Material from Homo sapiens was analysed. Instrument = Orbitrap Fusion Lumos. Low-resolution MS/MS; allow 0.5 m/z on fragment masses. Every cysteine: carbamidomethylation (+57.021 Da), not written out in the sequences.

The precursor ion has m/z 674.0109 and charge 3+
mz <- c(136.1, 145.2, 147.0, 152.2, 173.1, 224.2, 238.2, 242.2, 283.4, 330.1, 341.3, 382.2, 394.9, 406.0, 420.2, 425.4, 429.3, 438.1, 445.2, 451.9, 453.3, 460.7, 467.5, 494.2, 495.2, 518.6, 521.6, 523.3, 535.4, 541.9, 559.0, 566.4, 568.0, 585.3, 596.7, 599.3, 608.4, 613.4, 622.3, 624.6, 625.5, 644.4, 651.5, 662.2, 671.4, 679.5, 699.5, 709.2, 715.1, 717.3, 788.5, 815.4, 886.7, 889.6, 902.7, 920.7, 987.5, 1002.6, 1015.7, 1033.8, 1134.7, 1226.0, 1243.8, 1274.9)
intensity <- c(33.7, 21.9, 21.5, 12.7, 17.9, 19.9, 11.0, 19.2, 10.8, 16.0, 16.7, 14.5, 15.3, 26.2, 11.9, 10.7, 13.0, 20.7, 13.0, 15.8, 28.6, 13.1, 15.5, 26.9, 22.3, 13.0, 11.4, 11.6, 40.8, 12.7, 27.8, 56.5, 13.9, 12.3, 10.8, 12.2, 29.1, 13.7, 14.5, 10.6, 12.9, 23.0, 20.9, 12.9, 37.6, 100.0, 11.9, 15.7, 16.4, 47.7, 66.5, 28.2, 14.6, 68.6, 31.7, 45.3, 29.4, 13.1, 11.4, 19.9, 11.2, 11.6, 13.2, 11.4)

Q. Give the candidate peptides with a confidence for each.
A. APGGGLILPGSLTAS[Phospho]LECVK
Confidence: secure

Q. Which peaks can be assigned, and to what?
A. 147.0 [y1] | 535.4 [y4] | 815.4 [y6] | 886.7 [y7] | 987.5 [y8] | 671.4 [y12++] | 453.3 [b6] | 566.4 [b7] | 679.5 [b8] | 920.7 [b11] | 460.7 [b11++] | 1033.8 [b12] | 1134.7 [b13] | 568.0 [b13++] | 717.3 [y6-H3PO4] | 788.5 [y7-H3PO4] | 394.9 [y7-H3PO4++] | 889.6 [y8-H3PO4] | 1002.6 [y9-H3PO4] | 1243.8 [y12-H3PO4] | 902.7 [b11-H2O] | 451.9 [b11-H2O++] | 1015.7 [b12-H2O] | 559.0 [b13-H2O++] | 1274.9 [b15-H3PO4] | 651.5 [a8]

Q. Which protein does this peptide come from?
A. APC membrane recruitment protein 2 (AMER2, Q8N7J2), residues 219 to 238.

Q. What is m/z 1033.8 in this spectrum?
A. Peak at m/z 1033.8, assigned b12: the first 12 residues (APGGGLILPGSL), charge 1+.

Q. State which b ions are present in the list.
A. b6, b7, b8, b11, b12 and b13.